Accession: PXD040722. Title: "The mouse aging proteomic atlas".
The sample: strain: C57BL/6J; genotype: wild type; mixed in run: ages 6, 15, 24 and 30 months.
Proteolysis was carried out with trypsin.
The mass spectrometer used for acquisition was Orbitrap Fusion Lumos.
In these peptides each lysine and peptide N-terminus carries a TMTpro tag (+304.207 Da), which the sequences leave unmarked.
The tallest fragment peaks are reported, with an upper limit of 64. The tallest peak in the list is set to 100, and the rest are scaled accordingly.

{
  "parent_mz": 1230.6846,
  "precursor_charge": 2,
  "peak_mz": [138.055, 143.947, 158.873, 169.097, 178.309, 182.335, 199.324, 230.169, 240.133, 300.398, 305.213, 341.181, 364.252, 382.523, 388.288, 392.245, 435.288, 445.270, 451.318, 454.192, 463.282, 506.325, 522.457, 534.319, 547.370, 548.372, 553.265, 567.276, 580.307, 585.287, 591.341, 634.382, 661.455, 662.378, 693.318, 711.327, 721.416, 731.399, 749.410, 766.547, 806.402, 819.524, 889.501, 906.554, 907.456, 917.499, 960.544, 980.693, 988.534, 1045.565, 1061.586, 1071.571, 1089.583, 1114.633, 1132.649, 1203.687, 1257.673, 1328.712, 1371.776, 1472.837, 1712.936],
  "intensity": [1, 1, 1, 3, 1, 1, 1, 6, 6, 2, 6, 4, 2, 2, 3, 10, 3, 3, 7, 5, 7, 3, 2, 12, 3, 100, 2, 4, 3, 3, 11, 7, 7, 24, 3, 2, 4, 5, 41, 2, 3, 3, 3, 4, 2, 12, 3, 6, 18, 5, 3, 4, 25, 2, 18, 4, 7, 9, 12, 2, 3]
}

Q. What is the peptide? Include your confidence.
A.
#1 SAAGASPAATPAAPESGTIPK (confidence 99%)

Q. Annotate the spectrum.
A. 169.097: internal PA, 240.133: internal PAA, 305.213: cleaved tag, 341.181: internal PAAT, 364.252: a1, 392.245: b1, 435.288: a2, 445.270: b2-H2O, 451.318: y1, 463.282: b2, 506.325: a3, 534.319: b3, 548.372: y2, 585.287: internal PESGTI, 591.341: b4, 634.382: a5, 661.455: y3, 662.378: b5, 721.416: a6, 731.399: b6-H2O, 749.410: b6, 819.524: y5, 889.501: a8, 906.554: y6, 917.499: b8, 960.544: a9, 988.534: b9, 1061.586: a10, 1071.571: b10-H2O, 1089.583: b10, 1114.633: y8-H2O, 1132.649: y8, 1203.687: y9, 1257.673: b12, 1328.712: b13, 1371.776: y11, 1472.837: y12

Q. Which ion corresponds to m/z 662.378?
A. The peak at m/z 662.378 comes from b5, that is, the first 5 residues (SAAGA), charge 1+.